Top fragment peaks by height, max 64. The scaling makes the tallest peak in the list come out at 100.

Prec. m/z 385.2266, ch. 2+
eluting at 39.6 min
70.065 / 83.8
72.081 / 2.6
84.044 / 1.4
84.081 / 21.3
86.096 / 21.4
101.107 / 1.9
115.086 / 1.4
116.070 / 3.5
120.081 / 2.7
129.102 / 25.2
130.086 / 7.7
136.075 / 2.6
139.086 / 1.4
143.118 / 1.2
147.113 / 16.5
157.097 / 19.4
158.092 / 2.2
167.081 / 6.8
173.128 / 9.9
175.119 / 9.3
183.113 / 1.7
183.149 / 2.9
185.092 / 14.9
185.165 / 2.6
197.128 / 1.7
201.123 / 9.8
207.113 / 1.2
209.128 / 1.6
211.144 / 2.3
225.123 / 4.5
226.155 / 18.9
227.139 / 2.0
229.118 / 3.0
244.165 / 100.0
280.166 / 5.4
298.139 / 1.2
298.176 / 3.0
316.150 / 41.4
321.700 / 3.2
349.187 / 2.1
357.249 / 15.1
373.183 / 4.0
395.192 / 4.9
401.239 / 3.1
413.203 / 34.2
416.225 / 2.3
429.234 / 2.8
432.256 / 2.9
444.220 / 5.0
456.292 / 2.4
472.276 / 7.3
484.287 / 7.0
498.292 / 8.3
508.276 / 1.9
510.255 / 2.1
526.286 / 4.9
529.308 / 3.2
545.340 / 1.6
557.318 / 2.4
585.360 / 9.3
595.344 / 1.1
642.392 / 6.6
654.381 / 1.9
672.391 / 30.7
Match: PSLDLPK
Conf.: very likely, 90%
Modified residues: none | Share of listed intensity explained: 86% | Bond coverage: 6 of 6 | Measured neutral mass: 768.439 Da | Stretches of unproven order: none
Fragment ions: 147.113 is y1 | 244.165 is y2 | 357.249 is y3 | 472.276 is y4 | 585.360 is y5 | 672.391 is y6 | 185.092 is b2 | 298.176 is b3 | 413.203 is b4 | 526.286 is b5 | 129.102 is y1-H2O | 130.086 is y1-NH3 | 226.155 is y2-H2O | 227.139 is y2-NH3 | 654.381 is y6-H2O | 167.081 is b2-H2O | 280.166 is b3-H2O | 395.192 is b4-H2O | 508.276 is b5-H2O | 157.097 is a2 | 498.292 is a5 | 173.128 is internal-SL-CO | 183.113 is internal-SL-H2O | 183.149 is internal-LP-CO | 201.123 is internal-SL | 211.144 is internal-LP | 229.118 is internal-LD | 298.139 is internal-SLD-H2O | 316.150 is internal-SLD | 429.234 is internal-SLDL | 70.065 is Imm-P | 84.081 is Imm-K-NH3 | 86.096 is Imm-L/I | 101.107 is Imm-K

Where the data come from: Sampled organism(s): Lathyrus oleraceus. Experimental condition: material: chloroplast membrane fraction; extract: sucrose gradient membrane fraction, in-gel tryptic digest. Protease for the digest: trypsin. Acquisition was done on Orbitrap Eclipse.